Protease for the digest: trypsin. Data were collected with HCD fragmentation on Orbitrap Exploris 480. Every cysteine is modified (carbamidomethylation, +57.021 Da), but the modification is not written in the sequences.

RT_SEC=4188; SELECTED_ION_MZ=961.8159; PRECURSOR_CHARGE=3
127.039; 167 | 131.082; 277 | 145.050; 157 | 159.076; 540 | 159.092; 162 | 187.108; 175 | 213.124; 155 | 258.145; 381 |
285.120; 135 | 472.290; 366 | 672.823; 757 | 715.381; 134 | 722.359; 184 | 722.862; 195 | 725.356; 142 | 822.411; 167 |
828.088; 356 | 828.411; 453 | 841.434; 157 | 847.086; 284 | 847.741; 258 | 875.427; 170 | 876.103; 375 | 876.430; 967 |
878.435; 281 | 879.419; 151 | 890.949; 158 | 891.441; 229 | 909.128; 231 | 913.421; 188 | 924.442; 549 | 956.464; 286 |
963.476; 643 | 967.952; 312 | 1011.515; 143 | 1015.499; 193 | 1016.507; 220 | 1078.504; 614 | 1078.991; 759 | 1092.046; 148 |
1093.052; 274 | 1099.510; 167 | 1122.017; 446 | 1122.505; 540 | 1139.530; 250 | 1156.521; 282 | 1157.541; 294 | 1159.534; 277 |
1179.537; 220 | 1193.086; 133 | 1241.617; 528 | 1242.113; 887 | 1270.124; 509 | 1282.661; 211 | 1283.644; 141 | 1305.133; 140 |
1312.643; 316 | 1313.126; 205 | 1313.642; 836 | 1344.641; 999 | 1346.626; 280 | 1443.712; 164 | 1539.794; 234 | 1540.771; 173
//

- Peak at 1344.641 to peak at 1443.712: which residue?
  The residue mass of valine (V) is 99.068, which matches the gap of 99.071.

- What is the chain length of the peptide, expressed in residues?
  26 residues in total.

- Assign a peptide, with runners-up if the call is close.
  SAVSGPAEYLQHSIVPTMHYQDSLPR
Estimated confidence: fairly high, 90%
Runners-up: none

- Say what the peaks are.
  a2+ 131.082
b2+ 159.076
b3+ 258.145
y4+ 472.290
y11++ 672.823
y6+ 715.381
y12++ 722.359
y12++ iso1 722.862
y14++ 822.411
y23+++ 876.103
y23+++ iso1 876.430
y7+ 878.435
y15++ 890.949
y17++ 1011.515
y8+ 1015.499
y8+ iso1 1016.507
y18++ 1093.052
y20++ 1193.086
y21++ 1241.617
y21++ iso1 1242.113
y22++ 1270.124
y23-NH3++ 1305.133
y23++ 1313.642
y11+ 1344.641
b25-NH3++ 1346.626
y12+ 1443.712
b15+ 1539.794